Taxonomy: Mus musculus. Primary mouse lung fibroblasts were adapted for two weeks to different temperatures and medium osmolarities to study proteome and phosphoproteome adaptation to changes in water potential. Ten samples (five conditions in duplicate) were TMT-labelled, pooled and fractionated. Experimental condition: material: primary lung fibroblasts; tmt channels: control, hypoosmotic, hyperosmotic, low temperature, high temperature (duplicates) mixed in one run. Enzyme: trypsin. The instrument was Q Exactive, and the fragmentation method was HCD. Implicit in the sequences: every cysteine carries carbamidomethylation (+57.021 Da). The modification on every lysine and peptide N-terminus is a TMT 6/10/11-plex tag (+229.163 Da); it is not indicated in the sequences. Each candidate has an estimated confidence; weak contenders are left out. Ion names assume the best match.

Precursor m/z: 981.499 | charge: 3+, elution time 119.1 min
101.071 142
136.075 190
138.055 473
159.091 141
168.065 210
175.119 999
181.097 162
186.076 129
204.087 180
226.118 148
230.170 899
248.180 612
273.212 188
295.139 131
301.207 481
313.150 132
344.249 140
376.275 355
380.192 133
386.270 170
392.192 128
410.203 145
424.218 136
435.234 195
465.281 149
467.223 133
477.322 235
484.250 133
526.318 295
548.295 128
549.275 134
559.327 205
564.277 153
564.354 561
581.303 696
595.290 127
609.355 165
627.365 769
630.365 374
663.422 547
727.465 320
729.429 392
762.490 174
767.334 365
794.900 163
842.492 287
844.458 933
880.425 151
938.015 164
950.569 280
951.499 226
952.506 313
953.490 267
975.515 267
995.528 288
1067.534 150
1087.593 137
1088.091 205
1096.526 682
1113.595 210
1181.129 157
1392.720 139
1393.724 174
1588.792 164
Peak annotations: 376.275 [y1], 477.322 [y2], 564.354 [y3], 663.422 [y4], 762.490 [y5], 950.569 [y7], 559.327 [b3], 630.365 [b4], 729.429 [b5], 844.458 [b6], 1113.595 [b9], 230.170 [whole tag]
Leading candidate: ETVAVDPTAMDTDCGSLSTVVSTK - 0.90
Calculated mass: 2941.4666 Da
Share of listed intensity explained: 29%
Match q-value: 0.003
Observed mass: 2941.475 Da
Order taken from the database: E1-V3, P7-A9, M10-L17, S18-T19